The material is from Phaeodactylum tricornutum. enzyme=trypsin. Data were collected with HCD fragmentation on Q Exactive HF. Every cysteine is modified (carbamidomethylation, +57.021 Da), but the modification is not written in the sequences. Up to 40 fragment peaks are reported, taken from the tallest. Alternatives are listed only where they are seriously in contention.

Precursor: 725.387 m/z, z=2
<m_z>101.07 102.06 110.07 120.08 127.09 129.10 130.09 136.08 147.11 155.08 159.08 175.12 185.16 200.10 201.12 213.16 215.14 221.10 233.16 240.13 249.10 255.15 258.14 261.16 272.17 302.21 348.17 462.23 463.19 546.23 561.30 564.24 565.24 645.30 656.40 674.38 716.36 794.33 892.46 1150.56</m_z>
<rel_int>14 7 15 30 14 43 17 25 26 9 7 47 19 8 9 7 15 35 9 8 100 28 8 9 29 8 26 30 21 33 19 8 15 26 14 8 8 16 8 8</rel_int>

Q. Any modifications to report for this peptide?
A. Yes. To be listed: cyclisation to pyroglutamate on the N-terminus.

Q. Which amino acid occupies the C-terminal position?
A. Lysine [K].

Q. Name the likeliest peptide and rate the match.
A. [Gln->pyro-Glu]-QHVDTVIIVSNNK
Confidence: firm

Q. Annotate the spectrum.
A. 101.07: imm Q, 110.07: imm H, 129.10: y1-H2O, 130.09: y1-NH3, 147.11: y1, 185.16: internal-VI-CO, 201.12: internal-TV, 213.16: internal-VI, 221.10: a2, 249.10: b2, 261.16: y2, 348.17: b3, 462.23: y4, 463.19: b4, 546.23: b5-H2O, 561.30: y5, 564.24: b5, 645.30: b6-H2O

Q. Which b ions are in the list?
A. b2, b3, b4 and b5.

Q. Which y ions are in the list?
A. y1, y2, y4 and y5.

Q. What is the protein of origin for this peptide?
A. Cell division protein FtsZ (PTTT1_LOCUS50652, A0A8J9TYS6), residues 132 to 144.

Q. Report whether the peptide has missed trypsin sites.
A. No.